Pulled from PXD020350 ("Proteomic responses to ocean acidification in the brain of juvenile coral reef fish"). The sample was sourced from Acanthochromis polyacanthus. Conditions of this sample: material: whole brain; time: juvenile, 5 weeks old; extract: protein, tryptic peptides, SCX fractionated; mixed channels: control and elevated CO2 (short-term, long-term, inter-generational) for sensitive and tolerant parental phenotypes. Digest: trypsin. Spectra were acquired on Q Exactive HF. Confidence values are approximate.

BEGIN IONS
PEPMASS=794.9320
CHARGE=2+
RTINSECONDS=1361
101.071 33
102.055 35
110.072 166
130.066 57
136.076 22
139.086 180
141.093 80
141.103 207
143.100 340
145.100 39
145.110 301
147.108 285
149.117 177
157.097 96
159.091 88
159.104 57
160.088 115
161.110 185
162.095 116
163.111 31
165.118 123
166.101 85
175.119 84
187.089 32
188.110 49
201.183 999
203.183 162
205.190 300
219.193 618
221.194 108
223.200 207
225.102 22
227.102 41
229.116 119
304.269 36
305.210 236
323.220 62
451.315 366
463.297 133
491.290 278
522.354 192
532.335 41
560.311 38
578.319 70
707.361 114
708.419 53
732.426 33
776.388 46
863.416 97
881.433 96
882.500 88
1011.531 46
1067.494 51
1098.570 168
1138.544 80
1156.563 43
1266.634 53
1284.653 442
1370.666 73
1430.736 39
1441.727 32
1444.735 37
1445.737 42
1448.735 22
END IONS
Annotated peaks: y_1 +K(+304.21) (451.315) | y_2 +A (522.354) | y_5 +SSW (882.500) | y_6 +E (1011.531) | y_7 +S (1098.570) | b_1 +(+304.21)-W (491.290) | b_2 +S (578.319) | b_3 +E (707.361) | b_5 +SS (881.433) | b_6 +W (1067.494) | b_7 +A (1138.544) | b_2-18 (560.311) | b_4-18 (776.388) | b_5-18 (863.416) | a_1 (463.297) | E immonium (102.055) | W immonium (159.091) | tag ion (305.210)
Best hit: (+304.21)-WSESSWAK(+304.21) (prob. 99%)
Molecular formula: C59[13C]14H109N17[15N]2O20; Calculated monoisotopic mass: 1587.8507 Da; Error: -0.8 ppm; Explained intensity: 26%; Backbone bonds with an ion: 6 of 7; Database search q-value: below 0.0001; Neutral mass: 1587.849 Da; Order not shown by the fragments: none